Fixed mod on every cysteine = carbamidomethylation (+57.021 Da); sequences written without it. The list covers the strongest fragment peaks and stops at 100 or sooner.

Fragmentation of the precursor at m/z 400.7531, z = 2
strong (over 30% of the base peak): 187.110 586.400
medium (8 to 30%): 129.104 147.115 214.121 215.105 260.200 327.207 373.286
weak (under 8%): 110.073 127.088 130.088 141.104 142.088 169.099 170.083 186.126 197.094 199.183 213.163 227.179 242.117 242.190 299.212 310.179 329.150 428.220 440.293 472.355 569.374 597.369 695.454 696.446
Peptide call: DVNVIIK [firm]
Elemental formula: C36H65N9O11; Calculated mass: 799.4804 Da; Intensity explained: 90%; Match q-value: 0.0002; From protein: Translation initiation factor IF-2 (infB, A0A5F0MBC6); Position in protein: 604-610; Protein's organism: Carnobacterium divergens; Order not fixed by the main ion series: D1-V2
Fragment assignments: y1 = 147.115; y2 = 260.200; y3 = 373.286; y4 = 472.355; y5 = 586.400; b2 = 215.105; b3 = 329.150; b4 = 428.220; y1-18 = 129.104; y1-17 = 130.088; y2-18 = 242.190; y5-17 = 569.374; b2-18 = 197.094; a2 = 187.110; int VN-28 = 186.126; int II-28 = 199.183; int VI = 213.163; int VN = 214.121; int II = 227.179; int NVI = 327.207; int NVII = 440.293

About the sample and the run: Experimental condition: material: bacterial cells; medium: meat simulation medium; time: exponential growth phase. The sample was digested using trypsin. The mass spectrometer used was Q Exactive HF-X, with HCD as the fragmentation method.